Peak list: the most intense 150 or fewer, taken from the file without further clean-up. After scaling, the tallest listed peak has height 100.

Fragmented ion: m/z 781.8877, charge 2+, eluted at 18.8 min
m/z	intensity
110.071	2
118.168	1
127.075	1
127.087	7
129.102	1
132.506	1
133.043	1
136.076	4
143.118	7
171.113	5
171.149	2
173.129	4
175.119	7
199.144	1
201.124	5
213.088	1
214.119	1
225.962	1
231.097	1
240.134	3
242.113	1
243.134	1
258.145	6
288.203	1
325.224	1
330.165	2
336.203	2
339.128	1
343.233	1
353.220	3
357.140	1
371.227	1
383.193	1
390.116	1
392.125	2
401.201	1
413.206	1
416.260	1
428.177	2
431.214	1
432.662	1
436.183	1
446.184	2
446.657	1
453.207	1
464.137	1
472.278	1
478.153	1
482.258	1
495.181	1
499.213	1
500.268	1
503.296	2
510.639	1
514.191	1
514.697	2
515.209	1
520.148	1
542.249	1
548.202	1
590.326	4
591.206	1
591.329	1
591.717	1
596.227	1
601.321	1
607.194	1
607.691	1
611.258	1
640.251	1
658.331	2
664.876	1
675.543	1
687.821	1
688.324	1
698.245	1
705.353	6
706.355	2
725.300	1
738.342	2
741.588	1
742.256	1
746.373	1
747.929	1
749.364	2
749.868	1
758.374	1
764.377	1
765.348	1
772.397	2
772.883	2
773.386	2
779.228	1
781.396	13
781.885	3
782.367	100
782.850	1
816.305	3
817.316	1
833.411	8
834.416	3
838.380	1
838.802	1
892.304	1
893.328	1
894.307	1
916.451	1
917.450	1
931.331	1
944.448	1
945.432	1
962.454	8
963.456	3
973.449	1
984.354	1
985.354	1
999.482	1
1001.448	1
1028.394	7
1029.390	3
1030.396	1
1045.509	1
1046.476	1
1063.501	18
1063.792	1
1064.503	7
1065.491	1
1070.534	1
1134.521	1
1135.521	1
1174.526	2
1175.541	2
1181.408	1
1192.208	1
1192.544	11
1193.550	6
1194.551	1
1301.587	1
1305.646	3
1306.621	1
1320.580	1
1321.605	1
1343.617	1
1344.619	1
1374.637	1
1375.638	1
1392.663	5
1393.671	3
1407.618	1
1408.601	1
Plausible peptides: {"AVSLETEQDSSQLR": "99%"}
Precursor error: +1.6 ppm
Share of listed intensity explained: 39%
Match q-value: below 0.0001
Neutral mass: 1561.761 Da
Order not fixed by the main ion series: none
Annotated peaks: y9+ = 1063.501 | y10+ = 1192.544 | y7+ = 833.411 | y8+ = 962.454 | y9+ M+1 = 1064.503 | y1+ = 175.119 | a2+ = 143.118 | y10+ M+1 = 1193.550 | y6+ = 705.353 | b3+ = 258.145 | y12+ = 1392.663 | b2+ = 171.113 | int(SL) = 201.124 | int(SL-CO) = 173.129 | y5+ = 590.326 | b3-H2O+ = 240.134 | b4-H2O+ = 353.220 | y8+ M+1 = 963.456 | parent++ = 781.885 | y7+ M+1 = 834.416 | y12+ M+1 = 1393.671 | int(SLE) = 330.165 | y10-H2O+ = 1174.526 | parent-H2O++ = 772.883 | y4+ = 503.296 | y6+ M+1 = 706.355 | parent-H2O++ M+1 = 773.386 | y6-NH3+ = 688.324 | y2+ = 288.203 | y9-NH3+ = 1046.476 | b5+ = 500.268 | y12-NH3+ = 1375.638 | b5-H2O+ = 482.258 | y5+ M+1 = 591.329 | int(ET-H2O) = 213.088 | a4+ = 343.233 | b9+ = 973.449 | int(ET) = 231.097 | y3+ = 416.260 | b6+ = 601.321 | int(LE) = 243.134 | a5+ = 472.278 | y12-H2O+ = 1374.637 | y10+ M+2 = 1194.551 | int(SLET) = 431.214 | y8-H2O+ = 944.448 | y8-NH3+ = 945.432 | y13++ = 746.373 | b4+ = 371.227

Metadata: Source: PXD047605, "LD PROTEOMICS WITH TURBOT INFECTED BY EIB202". The sample comes from Scophthalmus maximus. Recorded for this sample: material: liver lipid droplets; time: 48 hours post-injection; treatment: PBS injection (control). Proteolysis: trypsin. Instrument = Q Exactive HF; fragmentation = HCD.